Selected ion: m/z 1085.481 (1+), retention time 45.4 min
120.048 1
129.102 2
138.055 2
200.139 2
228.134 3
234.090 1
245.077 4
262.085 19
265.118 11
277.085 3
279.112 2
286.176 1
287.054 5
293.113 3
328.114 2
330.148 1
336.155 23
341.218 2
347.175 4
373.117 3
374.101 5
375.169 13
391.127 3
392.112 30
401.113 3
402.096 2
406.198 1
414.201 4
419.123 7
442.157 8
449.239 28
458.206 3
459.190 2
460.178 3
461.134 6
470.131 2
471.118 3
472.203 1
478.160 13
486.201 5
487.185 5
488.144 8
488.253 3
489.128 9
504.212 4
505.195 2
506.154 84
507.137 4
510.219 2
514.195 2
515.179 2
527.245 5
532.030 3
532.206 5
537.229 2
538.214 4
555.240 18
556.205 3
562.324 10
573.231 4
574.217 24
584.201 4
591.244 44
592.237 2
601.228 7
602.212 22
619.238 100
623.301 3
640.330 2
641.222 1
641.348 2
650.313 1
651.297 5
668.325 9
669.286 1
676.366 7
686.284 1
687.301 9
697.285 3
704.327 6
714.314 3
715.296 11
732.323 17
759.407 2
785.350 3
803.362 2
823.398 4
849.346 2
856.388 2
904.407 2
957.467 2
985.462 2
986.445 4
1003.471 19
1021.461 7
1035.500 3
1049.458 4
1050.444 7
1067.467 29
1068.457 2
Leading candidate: DEM[Oxidation]NILATY
Certainty: 99%
Alternatives: none
Explained intensity: 72%; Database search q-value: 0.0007; Neutral mass: 1084.474 Da; Residues the ladder does not order: D1-E2
Fragment annotation: b2+ 245.077 | b3+ 392.112 | b4+ 506.154 | b5+ 619.238 | b6+ 732.323 | b7+ 803.362 | b8+ 904.407 | y2-H2O+ 265.118 | y3-H2O+ 336.155 | y4-H2O+ 449.239 | y5-H2O+ 562.324 | y6-H2O+ 676.366 | y7-H2O+ 823.398 | b3-CH4SO+ 328.114 | b4-CH4SO+ 442.157 | b4-H2O+ 488.144 | b4-NH3+ 489.128 | b5-CH4SO+ 555.240 | b5-H2O+ 601.228 | b5-NH3+ 602.212 | b6-CH4SO+ 668.325 | b6-H2O+ 714.314 | b6-NH3+ 715.296 | b7-H2O+ 785.350 | a4+ 478.160 | a5+ 591.244 | a6+ 704.327 | precursor-H2O+ 1067.467 | precursor-NH3+ 1068.457 | internal NI-CO 200.139 | internal NI 228.134 | internal M[Oxidation]N-CO 234.090 | internal M[Oxidation]N 262.085 | internal EM[Oxidation] 277.085 | internal LAT 286.176 | internal NIL 341.218 | internal EM[Oxidation]N-H2O 373.117 | internal M[Oxidation]NI 375.169 | internal EM[Oxidation]N 391.127 | internal M[Oxidation]NIL 488.253 | internal EM[Oxidation]NI 504.212

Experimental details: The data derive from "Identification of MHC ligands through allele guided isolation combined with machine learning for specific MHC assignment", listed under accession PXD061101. In terms of species, the sample is from Homo sapiens. Experimental condition: strain: LP-1; material: cell line MHC class I immunopeptides; extract: 35% acetonitrile C18 elution. Was there a digestion step? No, the peptides were measured without protease treatment. The measurements used Q Exactive as the mass spectrometer and HCD for fragmentation.